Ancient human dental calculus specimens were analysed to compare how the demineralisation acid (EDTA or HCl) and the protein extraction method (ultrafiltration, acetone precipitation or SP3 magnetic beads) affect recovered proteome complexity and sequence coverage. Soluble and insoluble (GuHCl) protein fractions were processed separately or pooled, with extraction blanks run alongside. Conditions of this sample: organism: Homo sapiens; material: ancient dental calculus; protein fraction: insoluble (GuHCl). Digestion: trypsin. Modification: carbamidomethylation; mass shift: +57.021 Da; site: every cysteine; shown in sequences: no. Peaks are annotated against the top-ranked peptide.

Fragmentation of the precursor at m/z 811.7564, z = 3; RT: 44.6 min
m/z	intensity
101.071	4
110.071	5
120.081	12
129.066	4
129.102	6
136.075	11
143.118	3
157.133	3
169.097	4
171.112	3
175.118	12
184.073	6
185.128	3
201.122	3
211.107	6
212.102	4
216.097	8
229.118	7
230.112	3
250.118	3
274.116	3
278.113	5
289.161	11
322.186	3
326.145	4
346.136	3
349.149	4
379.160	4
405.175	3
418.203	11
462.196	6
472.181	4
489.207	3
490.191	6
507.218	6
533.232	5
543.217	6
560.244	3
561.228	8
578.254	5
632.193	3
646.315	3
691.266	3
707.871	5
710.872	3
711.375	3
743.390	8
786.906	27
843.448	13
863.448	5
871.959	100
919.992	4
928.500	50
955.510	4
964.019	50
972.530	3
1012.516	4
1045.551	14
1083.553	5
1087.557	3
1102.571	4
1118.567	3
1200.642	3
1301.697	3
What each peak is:
mz,ion
175.118,y1 +R
289.161,y2 +N
418.203,y3 +E
533.232,y4 +D
707.871,y13++
743.390,y14++ +A
786.906,y15++ +S
843.448,y16++ +L
871.959,y17++ +G
928.500,y18++ +I
964.019,y19++ +A
1045.551,y20++ +Y
1102.571,y21++ +N
129.066,b2 +GA
230.112,b3 +T
507.218,b5 +NY
578.254,b6 +A
1012.516,y9-NH3
1083.553,y10-NH3
863.448,y17-NH3++
919.992,y18-NH3++
212.102,b3-H2O
326.145,b4-H2O
489.207,b5-H2O
490.191,b5-NH3
560.244,b6-H2O
561.228,b6-NH3
101.071,a2
143.118,internal IG-CO
157.133,internal AI-CO
171.112,internal IG
185.128,internal AI
201.122,internal LS
216.097,internal TN
250.118,internal NY-CO
278.113,internal NY
349.149,internal NYA
379.160,internal TNY
136.075,imm(Y)
Shortlist:
* GATNYAIGLSASNIAGAVLRDENR [almost certain, 99%]
Molecular formula: C102H169N33O36 | Theoretical neutral mass: 2432.2408 Da | Mass error: +2.7 ppm | Backbone bonds with an ion: 14 of 23 | Precursor neutral mass: 2432.247 Da | Order not fixed by the main ion series: G1-A2, S12-R20